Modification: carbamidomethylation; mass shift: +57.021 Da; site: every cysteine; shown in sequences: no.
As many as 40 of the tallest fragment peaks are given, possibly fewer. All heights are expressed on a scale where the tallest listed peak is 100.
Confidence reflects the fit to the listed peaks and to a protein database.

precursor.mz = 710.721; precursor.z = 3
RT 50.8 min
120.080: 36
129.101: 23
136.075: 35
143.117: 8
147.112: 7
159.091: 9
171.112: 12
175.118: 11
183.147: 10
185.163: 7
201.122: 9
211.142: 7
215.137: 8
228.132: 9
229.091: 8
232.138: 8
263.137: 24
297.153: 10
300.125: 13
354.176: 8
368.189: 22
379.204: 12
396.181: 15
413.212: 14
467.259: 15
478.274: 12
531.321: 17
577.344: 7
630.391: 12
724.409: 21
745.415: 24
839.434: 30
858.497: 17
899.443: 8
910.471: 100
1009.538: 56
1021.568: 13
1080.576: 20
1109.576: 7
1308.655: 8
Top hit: TKEPGSLGEPLYLDVAATLR
Certainty: 90%
PTMs: none; Chemical formula: C95H156N24O31; Calculated mass: 2129.1368 Da; Intensity explained: 21%; Bond coverage: 7 of 19; Neutral mass: 2129.141 Da; Residues whose order the peaks leave open: T1-E9, P10-L11, A16-L19
Ion assignments:
175.118 y1
531.321 y5
630.391 y6
745.415 y7
858.497 y8
1021.568 y9
899.443 b9
1109.576 b11
136.075 Y immonium

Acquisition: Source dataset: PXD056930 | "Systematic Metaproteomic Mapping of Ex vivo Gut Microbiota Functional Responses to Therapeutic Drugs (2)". The sample: organism: human gut metagenome; material: feces (ex vivo cultured gut microbiota). The digestion used trypsin. Spectra from Orbitrap Exploris 480, fragmentation method HCD.